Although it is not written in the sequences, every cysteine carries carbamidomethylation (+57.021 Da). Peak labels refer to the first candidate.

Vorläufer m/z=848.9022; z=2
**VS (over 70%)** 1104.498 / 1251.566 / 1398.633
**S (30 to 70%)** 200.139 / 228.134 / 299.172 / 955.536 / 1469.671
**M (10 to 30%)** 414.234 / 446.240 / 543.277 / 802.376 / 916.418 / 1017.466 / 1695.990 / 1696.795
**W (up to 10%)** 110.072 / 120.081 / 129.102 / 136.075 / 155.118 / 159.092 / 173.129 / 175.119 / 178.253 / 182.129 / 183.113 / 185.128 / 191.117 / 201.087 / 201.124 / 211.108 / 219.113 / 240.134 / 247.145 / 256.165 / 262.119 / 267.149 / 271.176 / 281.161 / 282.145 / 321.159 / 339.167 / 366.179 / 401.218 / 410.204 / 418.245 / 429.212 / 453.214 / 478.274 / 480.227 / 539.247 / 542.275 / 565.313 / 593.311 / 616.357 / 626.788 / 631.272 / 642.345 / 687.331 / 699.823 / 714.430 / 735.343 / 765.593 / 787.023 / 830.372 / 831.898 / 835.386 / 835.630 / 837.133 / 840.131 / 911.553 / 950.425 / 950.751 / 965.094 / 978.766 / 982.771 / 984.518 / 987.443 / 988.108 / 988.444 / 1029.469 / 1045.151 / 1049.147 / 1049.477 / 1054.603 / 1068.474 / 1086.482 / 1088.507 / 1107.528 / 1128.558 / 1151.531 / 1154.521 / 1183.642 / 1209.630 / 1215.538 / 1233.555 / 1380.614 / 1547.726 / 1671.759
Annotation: [(120.081, "Imm-F"), (185.128, "y1"), (191.117, "internal AF-CO"), (200.139, "a2"), (211.108, "b2-NH3"), (219.113, "internal AF"), (228.134, "b2"), (256.165, "y2"), (271.176, "a3"), (281.161, "b3-H2O"), (282.145, "b3-NH3"), (299.172, "b3"), (366.179, "internal AFF"), (414.234, "y4"), (418.245, "a4"), (429.212, "b4-NH3"), (446.240, "b4"), (453.214, "internal AFFS"), (543.277, "y5"), (565.313, "a5"), (593.311, "b5"), (642.345, "y6"), (699.823, "y12²⁺"), (735.343, "y13²⁺"), (802.376, "y7"), (916.418, "y8"), (1017.466, "y9"), (1086.482, "y10-H2O"), (1104.498, "y10"), (1154.521, "b10"), (1233.555, "y11-H2O"), (1251.566, "y11"), (1380.614, "y12-H2O"), (1398.633, "y12"), (1469.671, "y13"), (1696.795, "precursor")]
Peptide call: NIAFFSTNCVEGTAR[Label:13C(6)15N(4)]
ID confidence: confident
Modified residues: a heavy SILAC label on R15; Theoretical neutral mass: 1695.7914 Da; Error: -0.9 ppm; Matched intensity: 73%; Cleavages seen: 12 of 14; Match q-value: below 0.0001; Taxon: Homo sapiens; Neutral mass: 1695.790 Da; Stretches of unproven order: N1-I2, G12-T13

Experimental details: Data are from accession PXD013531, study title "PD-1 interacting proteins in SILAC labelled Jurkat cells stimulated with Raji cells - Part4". Source organism: Homo sapiens. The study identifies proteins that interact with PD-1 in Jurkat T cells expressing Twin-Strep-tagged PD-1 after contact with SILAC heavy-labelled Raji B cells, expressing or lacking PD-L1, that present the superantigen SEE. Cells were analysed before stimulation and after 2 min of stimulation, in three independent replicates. Sample details: strain: Jurkat T cells with heavy-labelled Raji B cells; material: PD-1-OST affinity-purified complexes from cell lysate; extract: Strep-Tactin affinity purification. The sample was digested using trypsin. Data acquired on Orbitrap Fusion Lumos. The peak lists were processed by MaxQuant, which moves fragments of known charge to their 1+ m/z.